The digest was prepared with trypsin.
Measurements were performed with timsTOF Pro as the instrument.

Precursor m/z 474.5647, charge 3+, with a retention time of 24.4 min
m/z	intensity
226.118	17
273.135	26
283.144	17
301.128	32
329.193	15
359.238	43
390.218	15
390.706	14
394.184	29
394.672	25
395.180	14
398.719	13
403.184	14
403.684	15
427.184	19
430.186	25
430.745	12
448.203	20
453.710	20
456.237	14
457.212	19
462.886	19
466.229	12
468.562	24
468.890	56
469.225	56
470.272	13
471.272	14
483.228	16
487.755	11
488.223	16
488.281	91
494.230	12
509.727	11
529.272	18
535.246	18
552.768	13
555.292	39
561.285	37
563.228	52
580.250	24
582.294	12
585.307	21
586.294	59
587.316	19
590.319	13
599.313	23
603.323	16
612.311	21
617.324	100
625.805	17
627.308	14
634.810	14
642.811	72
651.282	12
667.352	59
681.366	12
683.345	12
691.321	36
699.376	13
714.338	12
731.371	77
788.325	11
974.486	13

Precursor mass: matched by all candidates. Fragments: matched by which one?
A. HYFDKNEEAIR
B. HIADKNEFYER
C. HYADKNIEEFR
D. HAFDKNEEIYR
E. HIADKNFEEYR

Option: A; peptide: HYFDKNEEAIR. Compare the matched b and y ions: 13 for A, 1 for B, 4 for C, 1 for D and 1 for E.

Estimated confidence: 99%
Peak identities:
m/z 273.135: a2
m/z 301.128: b2
m/z 359.238: y3
m/z 394.184: b6-H2O++
m/z 394.672: b6-NH3++
m/z 403.184: b6++
m/z 430.186: b3-H2O
m/z 448.203: b3
m/z 468.562: prec-H2O+++
m/z 468.890: prec-NH3+++
m/z 469.225: prec-NH3+++ isotope
m/z 470.272: y4-H2O
m/z 487.755: y8++
m/z 488.281: y4
m/z 552.768: y9-NH3++
m/z 561.285: y9++
m/z 563.228: b4
m/z 599.313: y5-H2O
m/z 617.324: y5
m/z 642.811: y10++
m/z 691.321: b5
m/z 714.338: y6-NH3
m/z 731.371: y6
m/z 788.325: b6-NH3
m/z 974.486: y8